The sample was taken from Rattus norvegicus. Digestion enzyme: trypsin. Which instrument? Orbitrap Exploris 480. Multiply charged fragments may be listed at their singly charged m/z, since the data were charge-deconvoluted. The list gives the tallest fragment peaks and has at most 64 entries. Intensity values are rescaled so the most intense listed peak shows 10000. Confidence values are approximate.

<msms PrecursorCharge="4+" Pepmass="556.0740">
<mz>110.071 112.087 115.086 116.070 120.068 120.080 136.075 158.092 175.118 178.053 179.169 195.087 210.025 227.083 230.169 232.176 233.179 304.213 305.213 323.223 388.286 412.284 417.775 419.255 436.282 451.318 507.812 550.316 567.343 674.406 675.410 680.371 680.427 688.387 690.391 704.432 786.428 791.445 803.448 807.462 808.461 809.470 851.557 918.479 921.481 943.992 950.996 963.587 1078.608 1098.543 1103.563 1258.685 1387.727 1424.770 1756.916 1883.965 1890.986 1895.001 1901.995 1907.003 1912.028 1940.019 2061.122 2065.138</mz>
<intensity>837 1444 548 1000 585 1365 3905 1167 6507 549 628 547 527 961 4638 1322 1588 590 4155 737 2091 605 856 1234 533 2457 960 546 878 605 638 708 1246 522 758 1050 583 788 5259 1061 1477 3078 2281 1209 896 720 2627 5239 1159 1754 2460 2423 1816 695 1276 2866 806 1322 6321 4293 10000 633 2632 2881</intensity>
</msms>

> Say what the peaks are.
175.118,y1 +R
304.213,y2++ +K[+304.2071]
417.775,y4++ +IN
963.587,y5 +E
1078.608,y6 +D
419.255,b1 +[+304.2071]-N
851.557,b2 +K[+304.2071]
507.812,b3++ +Y
1258.685,b5 +ED
1387.727,b6 +E
158.092,y1-NH3
704.432,y3-NH3
112.087,imm R-NH3
136.075,imm Y
305.213,cleaved tag

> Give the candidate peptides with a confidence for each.
[+304.2071]-NK[+304.2071]YEDEINK[+304.2071]R (very strong, 99%)

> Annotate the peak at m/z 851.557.
mz=851.557; ion=b2; description=the first 2 residues (NK), charge 1+

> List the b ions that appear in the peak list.
b1, b2, b3, b5 and b6.

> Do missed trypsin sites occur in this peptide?
No cut occurred after K2 and K9, so the count is 2.

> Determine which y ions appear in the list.
y1, y2, y4, y5 and y6.